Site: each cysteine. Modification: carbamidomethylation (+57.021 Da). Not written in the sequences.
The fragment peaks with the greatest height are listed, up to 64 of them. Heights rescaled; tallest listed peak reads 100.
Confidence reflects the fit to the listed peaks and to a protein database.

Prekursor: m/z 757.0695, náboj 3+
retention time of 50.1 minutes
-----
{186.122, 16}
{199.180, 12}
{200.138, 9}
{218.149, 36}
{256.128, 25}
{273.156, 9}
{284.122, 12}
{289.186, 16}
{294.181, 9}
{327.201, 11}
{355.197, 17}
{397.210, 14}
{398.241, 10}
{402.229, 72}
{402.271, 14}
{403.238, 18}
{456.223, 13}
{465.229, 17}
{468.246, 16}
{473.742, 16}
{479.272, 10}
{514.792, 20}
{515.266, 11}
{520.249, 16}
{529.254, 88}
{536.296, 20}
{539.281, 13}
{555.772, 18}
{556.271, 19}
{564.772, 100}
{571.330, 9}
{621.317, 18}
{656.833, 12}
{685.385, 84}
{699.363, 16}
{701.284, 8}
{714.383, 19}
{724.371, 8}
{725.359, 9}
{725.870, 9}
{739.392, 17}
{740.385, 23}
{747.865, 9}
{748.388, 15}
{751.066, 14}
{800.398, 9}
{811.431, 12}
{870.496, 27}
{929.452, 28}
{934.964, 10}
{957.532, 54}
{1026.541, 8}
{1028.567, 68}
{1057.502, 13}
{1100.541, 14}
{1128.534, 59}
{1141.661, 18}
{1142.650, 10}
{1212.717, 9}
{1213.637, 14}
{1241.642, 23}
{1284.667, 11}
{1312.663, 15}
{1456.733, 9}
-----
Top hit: ERHIYTEQAIASGKPADIAAK
Estimated confidence: 98%
Modifications: none
Chemical formula: C99H161N29O32
Precursor mass error: +0.2 ppm
Bonds covered: 14 of 20
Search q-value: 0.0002
Precursor neutral mass: 2268.187 Da
Stretches of unproven order: E1-I4, P15-D17, A20-K21
Ions assigned: 218.149 [y2 +AK], 289.186 [y3 +A], 402.271 [y4 +I], 685.385 [y7 +PAD], 870.496 [y9 +GK], 957.532 [y10 +S], 479.272 [y10^2+], 1028.567 [y11 +A], 514.792 [y11^2+], 1141.661 [y12 +I], 571.330 [y12^2+], 1212.717 [y13 +A], 536.296 [b4], 699.363 [b5 +Y], 800.398 [b6 +T], 929.452 [b7 +E], 465.229 [b7^2+], 1057.502 [b8 +Q], 529.254 [b8^2+], 1128.534 [b9 +A], 564.772 [b9^2+], 1241.642 [b10 +I], 621.317 [b10^2+], 1312.663 [b11 +A], 656.833 [b11^2+], 1456.733 [b13 +SG], 1026.541 [b19^2+], 200.138 [y2-H2O], 398.241 [y8-H2O^2+], 456.223 [b7-H2O^2+], 520.249 [b8-H2O^2+], 555.772 [b9-H2O^2+], 556.271 [b9-NH3^2+], 1100.541 [a9], 1213.637 [a10], 1284.667 [a11], 751.066 [parent-H2O^3+], 186.122 [internal-GK], 273.156 [internal-SGK], 284.122 [internal-PAD], 397.210 [internal-PADI], 468.246 [internal-PADIA], 539.281 [internal-PADIAA]

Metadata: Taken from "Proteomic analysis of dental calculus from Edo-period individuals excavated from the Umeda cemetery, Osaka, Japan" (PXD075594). Palaeoproteomic analysis of dental calculus from premodern commoners buried in an urban cemetery, used to identify dietary proteins and assess the accessibility of food items. Calculus from each individual was extracted separately, and EDTA and pellet fractions were analysed by LC-MS/MS alongside bone collagen stable isotope analysis. Sample conditions: organism: Homo sapiens; material: dental calculus (archaeological). The digesting enzyme was trypsin. Instrument = Q Exactive Plus; fragmentation = HCD.